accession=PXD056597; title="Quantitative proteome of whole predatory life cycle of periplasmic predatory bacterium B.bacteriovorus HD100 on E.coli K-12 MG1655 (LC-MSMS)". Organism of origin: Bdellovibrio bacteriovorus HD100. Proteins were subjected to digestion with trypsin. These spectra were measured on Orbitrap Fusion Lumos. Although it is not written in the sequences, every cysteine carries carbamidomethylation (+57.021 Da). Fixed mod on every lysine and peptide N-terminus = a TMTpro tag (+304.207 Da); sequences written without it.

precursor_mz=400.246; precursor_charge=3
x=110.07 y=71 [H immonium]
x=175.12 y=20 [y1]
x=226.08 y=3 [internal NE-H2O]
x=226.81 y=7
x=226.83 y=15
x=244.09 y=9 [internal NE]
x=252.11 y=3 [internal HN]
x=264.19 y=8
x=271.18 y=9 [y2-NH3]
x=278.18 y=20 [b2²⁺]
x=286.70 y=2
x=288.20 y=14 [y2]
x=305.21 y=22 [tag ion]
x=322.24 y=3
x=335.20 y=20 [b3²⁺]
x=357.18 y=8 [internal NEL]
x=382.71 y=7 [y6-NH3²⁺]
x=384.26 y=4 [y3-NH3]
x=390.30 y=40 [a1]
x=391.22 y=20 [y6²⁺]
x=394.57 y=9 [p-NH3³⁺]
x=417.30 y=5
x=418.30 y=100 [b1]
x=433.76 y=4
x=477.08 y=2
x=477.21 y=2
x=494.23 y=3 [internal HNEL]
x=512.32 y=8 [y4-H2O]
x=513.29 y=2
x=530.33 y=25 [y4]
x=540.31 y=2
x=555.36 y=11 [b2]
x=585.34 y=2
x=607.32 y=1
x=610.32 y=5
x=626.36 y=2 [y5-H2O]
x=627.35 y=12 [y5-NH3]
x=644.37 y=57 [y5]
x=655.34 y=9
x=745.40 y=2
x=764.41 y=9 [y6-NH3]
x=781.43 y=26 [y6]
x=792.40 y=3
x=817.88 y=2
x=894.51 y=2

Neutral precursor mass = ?
The expression (m/z − 1.00728) × 3 evaluates to 1197.716 Da.

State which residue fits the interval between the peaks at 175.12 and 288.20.
Spacing 113.08 -> leucine or isoleucine (L/I), residue mass 113.08.

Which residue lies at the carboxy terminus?
The residue is arginine (R).

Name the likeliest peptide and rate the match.
IHNELIR - almost certain, 98%

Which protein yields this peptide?
Flp pilus assembly protein TadA (TadA, Q6MRH3), residues 290 to 296.

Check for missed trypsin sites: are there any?
No site was missed.

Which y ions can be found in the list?
y1, y2, y4, y5 and y6.

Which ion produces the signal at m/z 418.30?
The peak at m/z 418.30 is assigned to b1, which represents the first residue (I), charge 1+.